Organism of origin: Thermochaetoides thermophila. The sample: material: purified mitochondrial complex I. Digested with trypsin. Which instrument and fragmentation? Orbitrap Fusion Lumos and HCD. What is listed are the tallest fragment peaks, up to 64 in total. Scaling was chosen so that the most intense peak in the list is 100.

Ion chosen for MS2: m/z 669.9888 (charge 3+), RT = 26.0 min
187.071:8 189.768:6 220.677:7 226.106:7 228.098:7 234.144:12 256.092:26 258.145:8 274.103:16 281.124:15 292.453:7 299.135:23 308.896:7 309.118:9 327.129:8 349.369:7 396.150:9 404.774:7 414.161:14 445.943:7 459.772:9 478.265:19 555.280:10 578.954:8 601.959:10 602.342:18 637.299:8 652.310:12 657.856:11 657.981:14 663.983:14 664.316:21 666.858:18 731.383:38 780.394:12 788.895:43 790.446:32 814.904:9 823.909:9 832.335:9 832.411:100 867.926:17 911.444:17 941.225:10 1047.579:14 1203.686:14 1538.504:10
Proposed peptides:
  EGSASDEEGVEKPKSPFSK [0.99]
Modifications: none
Intensity explained: 66%
Cleavages seen: 12 of 18
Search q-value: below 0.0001
Protein match: Meiotic expression up-regulated protein 6 PH domain-containing protein (CTHT_0073550, G0SHV9)
Protein positions: 478-496
Observed mass: 2006.945 Da
Ion assignments: 234.144 y2, 478.265 y4, 790.446 y7, 459.772 y8^2+, 1047.579 y9, 602.342 y11^2+, 666.858 y12^2+, 731.383 y13^2+, 788.895 y14^2+, 832.411 y15^2+, 867.926 y16^2+, 578.954 y16^3+, 911.444 y17^2+, 187.071 b2, 274.103 b3, 657.856 y12-H2O^2+, 256.092 b3-H2O, 327.129 b4-H2O, 414.161 b5-H2O, 663.983 precursor-H2O^3+, 664.316 precursor-NH3^3+, 258.145 int. EK